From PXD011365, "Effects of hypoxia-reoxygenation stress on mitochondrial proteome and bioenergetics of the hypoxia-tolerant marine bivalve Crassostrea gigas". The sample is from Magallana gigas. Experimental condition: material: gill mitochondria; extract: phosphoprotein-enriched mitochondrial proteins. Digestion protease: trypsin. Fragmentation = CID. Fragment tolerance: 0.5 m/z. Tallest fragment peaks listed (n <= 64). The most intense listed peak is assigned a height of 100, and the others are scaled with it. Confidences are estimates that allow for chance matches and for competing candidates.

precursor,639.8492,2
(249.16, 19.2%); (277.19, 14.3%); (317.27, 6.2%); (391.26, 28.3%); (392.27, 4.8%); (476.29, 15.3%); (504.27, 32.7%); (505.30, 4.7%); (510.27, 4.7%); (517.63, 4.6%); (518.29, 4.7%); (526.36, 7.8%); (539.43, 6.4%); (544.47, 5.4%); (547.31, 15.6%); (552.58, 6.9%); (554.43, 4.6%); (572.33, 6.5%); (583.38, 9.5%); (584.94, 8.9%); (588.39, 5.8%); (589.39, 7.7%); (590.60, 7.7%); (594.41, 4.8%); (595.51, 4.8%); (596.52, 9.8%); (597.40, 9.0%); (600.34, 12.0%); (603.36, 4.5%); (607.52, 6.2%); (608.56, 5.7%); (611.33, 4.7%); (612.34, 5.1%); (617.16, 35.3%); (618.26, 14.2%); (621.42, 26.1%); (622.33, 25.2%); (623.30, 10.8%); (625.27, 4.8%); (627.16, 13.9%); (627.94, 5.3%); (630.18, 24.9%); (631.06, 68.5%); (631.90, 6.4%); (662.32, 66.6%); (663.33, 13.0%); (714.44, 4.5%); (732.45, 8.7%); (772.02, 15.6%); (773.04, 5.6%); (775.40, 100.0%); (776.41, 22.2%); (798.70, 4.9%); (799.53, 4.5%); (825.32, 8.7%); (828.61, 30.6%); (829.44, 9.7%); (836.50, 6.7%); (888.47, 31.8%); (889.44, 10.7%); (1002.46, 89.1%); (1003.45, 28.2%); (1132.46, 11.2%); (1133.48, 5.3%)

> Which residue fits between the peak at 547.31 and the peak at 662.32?
Between the peaks lies a gap of 115.01, matching aspartate (D), for which the residue mass is 115.03.

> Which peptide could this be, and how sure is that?
LYNLLDTEGLK
Match confidence: 0.99

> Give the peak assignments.
mz,ion
249.16,a2
277.19,b2
317.27,y3
391.26,b3
392.27,b3 isotope
476.29,a4
504.27,b4
505.30,b4 isotope
547.31,y5
583.38,y10^2
589.39,a5
600.34,b5-NH3
631.06,p-H2O^2
662.32,y6
663.33,y6 isotope
714.44,b6-H2O
732.45,b6
775.40,y7
776.41,y7 isotope
888.47,y8
889.44,y8 isotope
1002.46,y9
1003.45,y9 isotope
1132.46,b10
1133.48,b10 isotope